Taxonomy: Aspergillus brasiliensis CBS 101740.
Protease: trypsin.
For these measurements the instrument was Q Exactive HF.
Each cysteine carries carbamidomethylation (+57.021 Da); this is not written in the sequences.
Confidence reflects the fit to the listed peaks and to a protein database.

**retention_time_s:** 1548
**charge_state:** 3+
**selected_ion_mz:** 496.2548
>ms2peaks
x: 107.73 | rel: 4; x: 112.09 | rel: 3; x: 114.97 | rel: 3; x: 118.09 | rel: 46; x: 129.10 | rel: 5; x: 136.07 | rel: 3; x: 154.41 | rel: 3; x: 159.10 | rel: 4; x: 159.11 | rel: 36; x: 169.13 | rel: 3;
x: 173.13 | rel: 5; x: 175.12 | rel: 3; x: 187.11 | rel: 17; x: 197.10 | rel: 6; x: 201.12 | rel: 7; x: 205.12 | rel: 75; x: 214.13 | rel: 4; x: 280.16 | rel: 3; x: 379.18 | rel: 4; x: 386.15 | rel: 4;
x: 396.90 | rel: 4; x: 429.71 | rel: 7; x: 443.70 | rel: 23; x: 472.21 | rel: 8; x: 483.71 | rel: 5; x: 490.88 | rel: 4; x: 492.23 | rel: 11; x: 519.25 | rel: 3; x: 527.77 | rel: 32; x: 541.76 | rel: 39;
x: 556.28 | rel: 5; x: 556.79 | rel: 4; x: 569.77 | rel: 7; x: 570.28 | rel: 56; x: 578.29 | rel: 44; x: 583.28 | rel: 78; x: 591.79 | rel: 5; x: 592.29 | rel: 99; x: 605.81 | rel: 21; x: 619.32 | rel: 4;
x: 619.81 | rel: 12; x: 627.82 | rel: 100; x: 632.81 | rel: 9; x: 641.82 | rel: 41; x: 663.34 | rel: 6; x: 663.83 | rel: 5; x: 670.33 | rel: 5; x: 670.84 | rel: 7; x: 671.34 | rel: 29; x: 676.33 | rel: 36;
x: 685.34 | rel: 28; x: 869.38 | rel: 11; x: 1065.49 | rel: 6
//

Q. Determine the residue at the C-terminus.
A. V = valine.

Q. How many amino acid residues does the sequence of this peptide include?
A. It contains 13 residues.

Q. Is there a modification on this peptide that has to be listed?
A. No modification to report.

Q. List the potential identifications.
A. GREEEREPVTVSV
Probability: 0.99

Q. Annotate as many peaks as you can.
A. 118.09 = y1, 205.12 = y2, 214.13 = b2, 472.21 = b4, 379.18 = b6++, 443.70 = b7++, 492.23 = b8++, 541.76 = b9++, 592.29 = b10++, 641.82 = b11++, 685.34 = b12++, 187.11 = y2-H2O, 197.10 = b2-NH3, 869.38 = b7-NH3, 483.71 = b8-NH3++, 1065.49 = b9-NH3, 583.28 = b10-H2O++, 632.81 = b11-H2O++, 676.33 = b12-H2O++, 173.13 = int VT-CO, 201.12 = int VT, 112.09 = immonium R-NH3

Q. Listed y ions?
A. y1 and y2.

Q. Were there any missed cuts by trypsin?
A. Yes; the enzyme missed 2, after R2 and R6.

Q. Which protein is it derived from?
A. Sphingolipid long chain base-responsive protein PIL1 (ASPBRDRAFT_673367, A0A1L9UMG1), residues 337 to 349.

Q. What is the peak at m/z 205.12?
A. The peak at m/z 205.12 is y2: the last 2 residues (SV), charge 1+.